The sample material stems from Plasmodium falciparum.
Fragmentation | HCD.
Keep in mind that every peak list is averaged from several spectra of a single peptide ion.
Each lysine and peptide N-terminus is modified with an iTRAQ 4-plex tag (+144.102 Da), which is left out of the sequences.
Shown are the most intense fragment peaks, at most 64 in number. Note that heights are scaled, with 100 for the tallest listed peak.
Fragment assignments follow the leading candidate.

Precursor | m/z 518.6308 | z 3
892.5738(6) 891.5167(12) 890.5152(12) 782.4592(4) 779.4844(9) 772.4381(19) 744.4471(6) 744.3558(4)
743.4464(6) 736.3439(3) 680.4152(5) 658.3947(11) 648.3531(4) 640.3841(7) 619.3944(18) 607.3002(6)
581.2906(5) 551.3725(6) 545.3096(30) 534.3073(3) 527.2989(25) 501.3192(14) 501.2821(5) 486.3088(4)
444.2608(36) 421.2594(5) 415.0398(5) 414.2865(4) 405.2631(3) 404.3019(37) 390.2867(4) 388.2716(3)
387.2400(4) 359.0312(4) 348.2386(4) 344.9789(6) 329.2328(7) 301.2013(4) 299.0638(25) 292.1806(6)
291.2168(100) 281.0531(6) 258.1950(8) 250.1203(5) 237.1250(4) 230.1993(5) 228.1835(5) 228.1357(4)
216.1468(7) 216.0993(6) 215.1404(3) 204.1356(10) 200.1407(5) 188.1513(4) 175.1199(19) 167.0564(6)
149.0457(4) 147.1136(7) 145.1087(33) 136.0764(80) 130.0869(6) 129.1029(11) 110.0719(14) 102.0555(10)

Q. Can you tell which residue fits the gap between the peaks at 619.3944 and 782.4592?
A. Observed 163.0648, residue mass 163.0633, matched to tyrosine (Y).

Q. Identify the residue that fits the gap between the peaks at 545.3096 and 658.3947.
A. They sit 113.0851 apart, and that matches leucine or isoleucine (L/I) (residue mass 113.0841).

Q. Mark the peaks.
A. {"y_1 +K": 291.2168, "y_2 +I": 404.3019, "y_4 +TN": 619.3944, "y_5 +Y": 782.4592, "b_1 +A": 216.1468, "b_2 +L": 329.2328, "b_3 +D": 444.2608, "b_4 +T": 545.3096, "b_5 +L": 658.3947, "b_6 +N": 772.4381, "y_3-NH3": 501.3192, "b_4-H2O": 527.2989, "b_5-H2O": 640.3841, "a_1": 188.1513, "a_6": 744.4471, "internal LN-CO": 200.1407, "internal TL": 215.1404, "internal TN": 216.0993, "internal LN": 228.1357, "imm. Y": 136.0764, "intact tag": 145.1087}

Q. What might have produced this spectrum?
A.
#1 ALDTLNYTNIK (99%)

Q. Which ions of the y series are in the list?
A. y1, y2, y4 and y5.

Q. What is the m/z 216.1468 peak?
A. m/z 216.1468 is labelled b_1, which refers to the first residue (A), charge 1+.

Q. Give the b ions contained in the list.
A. b1, b2, b3, b4, b5 and b6.